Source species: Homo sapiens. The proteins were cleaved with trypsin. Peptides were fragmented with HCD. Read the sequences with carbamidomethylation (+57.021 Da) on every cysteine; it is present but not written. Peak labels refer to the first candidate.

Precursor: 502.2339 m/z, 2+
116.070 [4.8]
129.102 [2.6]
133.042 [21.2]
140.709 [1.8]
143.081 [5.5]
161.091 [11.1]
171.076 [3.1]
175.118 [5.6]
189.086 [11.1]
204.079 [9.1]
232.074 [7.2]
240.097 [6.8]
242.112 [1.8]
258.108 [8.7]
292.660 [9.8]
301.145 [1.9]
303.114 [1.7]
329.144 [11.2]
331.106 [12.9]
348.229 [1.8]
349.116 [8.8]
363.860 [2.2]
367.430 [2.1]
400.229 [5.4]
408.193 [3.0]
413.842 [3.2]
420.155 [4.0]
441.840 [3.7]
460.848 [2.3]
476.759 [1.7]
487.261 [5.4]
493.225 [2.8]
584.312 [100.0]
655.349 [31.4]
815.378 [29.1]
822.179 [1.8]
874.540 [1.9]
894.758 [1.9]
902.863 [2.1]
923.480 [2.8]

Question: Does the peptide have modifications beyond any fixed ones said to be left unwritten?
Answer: No, none.

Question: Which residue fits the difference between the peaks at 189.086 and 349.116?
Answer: With a residue mass of 160.031, cysteine (C) with carbamidomethylation matches the gap of 160.030.

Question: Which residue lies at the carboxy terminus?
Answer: R, arginine.

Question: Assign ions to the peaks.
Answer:
175.12  y(1) +R
400.23  y(3) +PQ
487.26  y(4) +S
584.31  y(5) +P
292.66  y(5)(2+)
655.35  y(6) +A
815.38  y(7) +C
408.19  y(7)(2+)
189.09  b(2) +ST
349.12  b(3) +C
420.16  b(4) +A
171.08  b(2)-H2O
331.11  b(3)-H2O
161.09  a(2)
493.23  prec-H2O(2+)
204.08  CA-CO internal
232.07  CA internal
133.04  immonium C(cam)

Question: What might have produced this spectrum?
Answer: STCAPSPQR
ID confidence: 0.99
Other candidates: -